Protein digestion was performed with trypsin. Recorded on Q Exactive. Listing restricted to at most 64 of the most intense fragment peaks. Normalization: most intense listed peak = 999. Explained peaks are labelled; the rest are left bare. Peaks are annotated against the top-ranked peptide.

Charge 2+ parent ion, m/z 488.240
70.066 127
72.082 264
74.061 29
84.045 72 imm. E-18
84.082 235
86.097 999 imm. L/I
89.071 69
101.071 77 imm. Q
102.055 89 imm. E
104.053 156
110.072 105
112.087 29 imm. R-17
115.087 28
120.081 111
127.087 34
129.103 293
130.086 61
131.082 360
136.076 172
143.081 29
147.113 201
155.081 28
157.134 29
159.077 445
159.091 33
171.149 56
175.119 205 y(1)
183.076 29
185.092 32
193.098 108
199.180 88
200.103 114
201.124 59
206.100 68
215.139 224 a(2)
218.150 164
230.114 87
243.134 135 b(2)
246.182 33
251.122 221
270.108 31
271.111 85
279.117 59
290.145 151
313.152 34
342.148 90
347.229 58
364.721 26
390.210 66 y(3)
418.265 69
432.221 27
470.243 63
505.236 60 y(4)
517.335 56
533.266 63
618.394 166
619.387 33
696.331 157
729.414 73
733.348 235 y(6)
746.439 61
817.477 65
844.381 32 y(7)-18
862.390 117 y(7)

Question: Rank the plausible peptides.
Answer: IEDIDQSR [confident, 98%]

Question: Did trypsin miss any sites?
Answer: Zero.

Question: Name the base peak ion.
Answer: m/z 86.097 is identified as imm. L/I, representing the immonium ion of leucine or isoleucine.

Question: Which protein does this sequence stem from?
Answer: Glutamyl-tRNA synthetase, class Ic (Pden_4079, A1B9F1), residues 38 to 45.